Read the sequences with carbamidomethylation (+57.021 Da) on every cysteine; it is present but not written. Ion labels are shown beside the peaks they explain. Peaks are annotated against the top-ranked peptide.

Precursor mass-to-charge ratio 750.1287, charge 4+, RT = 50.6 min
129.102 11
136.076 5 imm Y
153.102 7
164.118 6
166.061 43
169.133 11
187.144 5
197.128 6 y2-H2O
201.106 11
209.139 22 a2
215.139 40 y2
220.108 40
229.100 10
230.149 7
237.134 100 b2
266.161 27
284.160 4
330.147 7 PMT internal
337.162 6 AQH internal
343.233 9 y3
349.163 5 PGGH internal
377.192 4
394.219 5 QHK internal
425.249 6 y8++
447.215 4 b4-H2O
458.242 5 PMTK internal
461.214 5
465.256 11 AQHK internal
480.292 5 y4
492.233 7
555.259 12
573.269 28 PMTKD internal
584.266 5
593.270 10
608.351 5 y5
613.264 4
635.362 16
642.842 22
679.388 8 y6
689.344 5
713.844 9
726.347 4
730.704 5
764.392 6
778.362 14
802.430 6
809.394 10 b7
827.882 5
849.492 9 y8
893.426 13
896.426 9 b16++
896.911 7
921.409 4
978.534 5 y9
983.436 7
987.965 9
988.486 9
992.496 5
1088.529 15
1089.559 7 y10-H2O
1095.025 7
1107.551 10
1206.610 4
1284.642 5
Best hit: VHPMTKDPGGHYTLQEVEEGLAQHKPV
Confidence: highly likely
Could also be: none
Mods: none
Molecular formula: C132H205N37O41S
Precursor error: +1.4 ppm
Cleavages seen: 10 of 26
Protein match: Alanine--glyoxylate aminotransferase (AGXT, P21549)
Organism: Homo sapiens
Precursor neutral mass: 2996.486 Da

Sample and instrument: Sample source (organism): Homo sapiens. Sample conditions: clinical group: histologically normal; time: fetal; material: liver; extract: basic reversed-phase peptide fractionation; method: basic reversed-phase fractionation, LTQ Orbitrap Elite; fraction: 06. Peptides were fragmented with HCD.